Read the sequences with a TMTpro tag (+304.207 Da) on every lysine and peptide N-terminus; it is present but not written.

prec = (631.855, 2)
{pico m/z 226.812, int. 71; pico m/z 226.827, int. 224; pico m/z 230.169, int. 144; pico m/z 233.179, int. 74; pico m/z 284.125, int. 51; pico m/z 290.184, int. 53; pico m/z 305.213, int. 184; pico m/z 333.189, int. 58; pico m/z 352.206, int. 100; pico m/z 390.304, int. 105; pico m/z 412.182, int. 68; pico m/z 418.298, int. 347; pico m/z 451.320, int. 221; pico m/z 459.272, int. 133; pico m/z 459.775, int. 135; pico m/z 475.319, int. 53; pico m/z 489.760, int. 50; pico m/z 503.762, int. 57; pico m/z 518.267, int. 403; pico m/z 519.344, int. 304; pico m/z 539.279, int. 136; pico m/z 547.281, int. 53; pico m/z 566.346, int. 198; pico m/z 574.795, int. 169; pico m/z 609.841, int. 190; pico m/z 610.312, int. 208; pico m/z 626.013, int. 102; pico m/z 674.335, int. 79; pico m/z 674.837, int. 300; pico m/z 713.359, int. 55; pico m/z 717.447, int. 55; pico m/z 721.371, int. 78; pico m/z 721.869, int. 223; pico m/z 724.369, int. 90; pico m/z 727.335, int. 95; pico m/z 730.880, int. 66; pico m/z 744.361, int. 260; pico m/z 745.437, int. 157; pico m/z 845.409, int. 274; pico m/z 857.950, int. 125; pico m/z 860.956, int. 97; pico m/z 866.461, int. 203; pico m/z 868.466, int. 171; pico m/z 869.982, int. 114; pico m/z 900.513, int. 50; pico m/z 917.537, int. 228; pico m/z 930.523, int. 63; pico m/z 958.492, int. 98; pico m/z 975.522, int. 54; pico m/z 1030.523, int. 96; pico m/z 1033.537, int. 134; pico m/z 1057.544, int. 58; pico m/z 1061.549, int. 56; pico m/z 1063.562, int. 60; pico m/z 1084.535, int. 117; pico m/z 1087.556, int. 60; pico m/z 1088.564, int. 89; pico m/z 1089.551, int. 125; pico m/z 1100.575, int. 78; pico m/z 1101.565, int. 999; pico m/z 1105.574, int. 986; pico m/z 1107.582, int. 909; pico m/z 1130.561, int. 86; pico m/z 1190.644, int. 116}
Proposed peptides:
1. LTPEGQGTR, 95%
PTMs: only the fixed ones
Chemical formula: C47[13C]7H92N14[15N]2O18
Calculated mass: 1261.6951 Da
Bonds covered: 4 of 8
Observed mass: 1261.695 Da
Annotation: 305.213 tag ion, 333.189 y(3), 390.304 a(1), 418.298 b(1), 518.267 y(5), 519.344 b(2), 717.447 a(4), 727.335 y(7)-NH3, 744.361 y(7), 745.437 b(4), 845.409 y(8), 930.523 b(6)

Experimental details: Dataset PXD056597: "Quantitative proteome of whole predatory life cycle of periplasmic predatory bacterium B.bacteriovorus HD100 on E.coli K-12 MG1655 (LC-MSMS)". The sample derives from Bdellovibrio bacteriovorus HD100. The sample: strain: HD100 and K-12 MG1655; material: cell pellet; genotype: wild type; medium: Ca/HEPES buffer. The protein sample was treated with trypsin for digestion. Instrument of acquisition: Orbitrap Fusion Lumos.